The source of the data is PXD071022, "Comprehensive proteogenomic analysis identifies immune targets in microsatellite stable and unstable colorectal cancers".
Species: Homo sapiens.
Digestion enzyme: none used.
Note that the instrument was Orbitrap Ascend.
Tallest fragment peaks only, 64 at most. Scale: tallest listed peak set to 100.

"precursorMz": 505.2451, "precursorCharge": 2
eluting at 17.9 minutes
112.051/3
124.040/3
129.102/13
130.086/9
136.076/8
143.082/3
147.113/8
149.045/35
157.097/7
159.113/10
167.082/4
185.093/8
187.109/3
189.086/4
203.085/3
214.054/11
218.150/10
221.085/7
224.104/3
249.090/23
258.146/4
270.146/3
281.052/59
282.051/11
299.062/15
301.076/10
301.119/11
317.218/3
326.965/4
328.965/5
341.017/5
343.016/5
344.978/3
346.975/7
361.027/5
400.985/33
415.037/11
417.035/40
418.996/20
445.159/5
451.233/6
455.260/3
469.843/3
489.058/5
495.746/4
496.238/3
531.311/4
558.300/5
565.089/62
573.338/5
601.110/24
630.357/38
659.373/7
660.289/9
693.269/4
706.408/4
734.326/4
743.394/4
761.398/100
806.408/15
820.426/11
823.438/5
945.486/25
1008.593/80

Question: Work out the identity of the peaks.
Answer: 147.113 [y1+ +K], 218.150 [y2+ +A], 317.218 [y3+ +V], 573.338 [y5+ +QQ], 630.357 [y6+ +G], 761.398 [y7+ +M], 249.090 [b2+ +TM(+15.99)], 693.269 [b6+], 129.102 [y1-H2O+], 130.086 [y1-NH3+], 185.093 [b2-CH4SO+], 496.238 [precursor-H2O++]

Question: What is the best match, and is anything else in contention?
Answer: TM(+15.99)MGQQVAK
Confidence: 0.99
Other candidates: n/a

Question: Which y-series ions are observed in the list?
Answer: y1, y2, y3, y5, y6 and y7.